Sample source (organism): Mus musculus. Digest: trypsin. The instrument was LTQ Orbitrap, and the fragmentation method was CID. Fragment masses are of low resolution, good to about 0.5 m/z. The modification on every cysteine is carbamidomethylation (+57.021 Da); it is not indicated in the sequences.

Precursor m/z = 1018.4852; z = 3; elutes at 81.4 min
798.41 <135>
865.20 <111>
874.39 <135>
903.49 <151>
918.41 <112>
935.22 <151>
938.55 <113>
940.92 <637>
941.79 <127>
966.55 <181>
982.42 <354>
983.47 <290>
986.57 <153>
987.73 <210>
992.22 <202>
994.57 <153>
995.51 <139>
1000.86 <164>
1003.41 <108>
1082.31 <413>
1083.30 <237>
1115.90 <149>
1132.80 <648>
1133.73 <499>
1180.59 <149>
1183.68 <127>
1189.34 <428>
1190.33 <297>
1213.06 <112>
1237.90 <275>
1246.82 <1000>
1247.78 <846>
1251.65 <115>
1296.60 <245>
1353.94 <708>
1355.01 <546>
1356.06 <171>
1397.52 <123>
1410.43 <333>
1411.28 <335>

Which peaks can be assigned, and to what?
798.41: y7; 938.55: y16^2; 982.42: y17^2 +S; 1082.31: y19^2 +LS; 1132.80: y20^2 +T; 1189.34: y21^2 +I; 1246.82: y22^2 +D; 1296.60: y23^2 +V; 1353.94: y24^2 +D; 1410.43: y25^2 +L; 1397.52: b25^2; 966.55: y9-17; 986.57: b9-18; 874.39: y15^2 or b8-17

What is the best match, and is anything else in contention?
1) AYLDVDITLSSEAFHNYMNAAMVHVNK - 0.99

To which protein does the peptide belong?
Reticulon-3 (Rtn3, Q9ES97), residues 846 to 872.

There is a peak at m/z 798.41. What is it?
The m/z 798.41 peak is y7, meaning the last 7 residues (AMVHVNK), charge 1+.

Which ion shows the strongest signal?
That peak, m/z 1246.82, is y22^2: the last 22 residues (DITLSSEAFHNYMNAAMVHVNK), charge 2+.